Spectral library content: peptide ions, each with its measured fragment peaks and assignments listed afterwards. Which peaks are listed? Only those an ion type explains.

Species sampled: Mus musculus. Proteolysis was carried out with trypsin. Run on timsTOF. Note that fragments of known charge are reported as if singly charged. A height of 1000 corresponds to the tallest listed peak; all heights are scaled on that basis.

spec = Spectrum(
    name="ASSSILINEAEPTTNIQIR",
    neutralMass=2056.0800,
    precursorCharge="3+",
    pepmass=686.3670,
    mz=np.array([159.077,173.129,175.119,199.180,201.087,201.123,216.098,226.082,227.175,228.134,244.093,288.203,315.130,357.176,416.260,428.214,444.172,529.345,541.299,643.390,744.438,845.484,924.524,942.537,1071.578]),
    intensity=np.array([56,62,96,57,60,71,59,49,55,55,156,66,163,76,88,111,48,54,67,100,195,151,128,1000,110]),
    ann=["b2","internal SI-CO","y1","internal IL-CO","internal EA","internal SI","internal TN","internal NE-H2O","internal IL","internal IN","internal NE","y2","b4-H2O","internal INE","y3","b5-H2O","internal NEAE","y4","b6-H2O","y5","y6","y7","y8-H2O","y8","y9"]
)
Reliability: high, 99%

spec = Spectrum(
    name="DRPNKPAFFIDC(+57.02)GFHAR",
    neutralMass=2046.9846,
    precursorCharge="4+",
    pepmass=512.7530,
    mz=np.array([141.102,169.097,175.119,191.118,192.110,212.103,219.114,246.156,255.109,267.149,272.135,295.144,316.165,340.199,366.185,383.215,483.232,530.284,587.304,611.326,747.334,862.363,975.447,1073.554,1122.517]),
    intensity=np.array([299,384,468,126,182,121,145,354,540,370,344,292,169,130,153,681,277,216,514,725,877,1000,568,142,262]),
    ann=["internal PA-CO","internal PA","y1","internal AF-CO","y3++","internal PN","internal AF","y2","b2-NH3","internal FF-CO","b2","internal FF","internal PAF","internal PNK","y3-NH3","y3","b4","y4","y5","b5","y6","y7","y8","b9","y9"]
)
Reliability: high, 99%

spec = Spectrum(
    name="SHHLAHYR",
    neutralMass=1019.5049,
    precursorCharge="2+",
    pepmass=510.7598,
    mz=np.array([86.097,110.072,175.119,197.104,207.089,209.103,223.156,225.099,251.150,275.125,338.182,344.147,362.158,475.241,529.253,546.279,659.364,779.396,796.422,933.483,1020.516]),
    intensity=np.array([157,390,152,146,48,25,86,682,113,26,50,204,141,99,29,365,431,40,1000,63,214]),
    ann=["Imm-L/I","Imm-H","y1","a2","b2-H2O","internal AH","internal HL-CO","b2","internal HL","internal HH","y2","b3-H2O","b3","b4","y4-NH3","b5","y5","y6-NH3","y6","y7","precursor"]
)
Reliability: high, 99%